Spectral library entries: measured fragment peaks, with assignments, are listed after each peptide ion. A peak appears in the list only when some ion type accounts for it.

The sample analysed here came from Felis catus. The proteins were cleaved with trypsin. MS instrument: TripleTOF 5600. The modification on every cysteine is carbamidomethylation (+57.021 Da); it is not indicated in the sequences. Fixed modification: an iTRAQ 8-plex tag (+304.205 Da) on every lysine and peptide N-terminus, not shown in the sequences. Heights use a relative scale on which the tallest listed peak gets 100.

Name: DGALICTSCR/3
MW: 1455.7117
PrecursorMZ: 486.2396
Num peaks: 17
158.095 6 y1-NH3
175.118 16 y1
248.070 7 internal-SC
262.087 7 internal-CT
305.210 5 whole tag
318.124 22 y2-NH3
335.145 5 y2
420.240 41 b1
422.188 17 y3
477.258 51 b2
520.302 45 a3
523.227 6 y4
548.296 100 b3
661.377 9 b4
666.235 11 y5-NH3
683.256 61 y5
796.351 18 y6
Match confidence: secure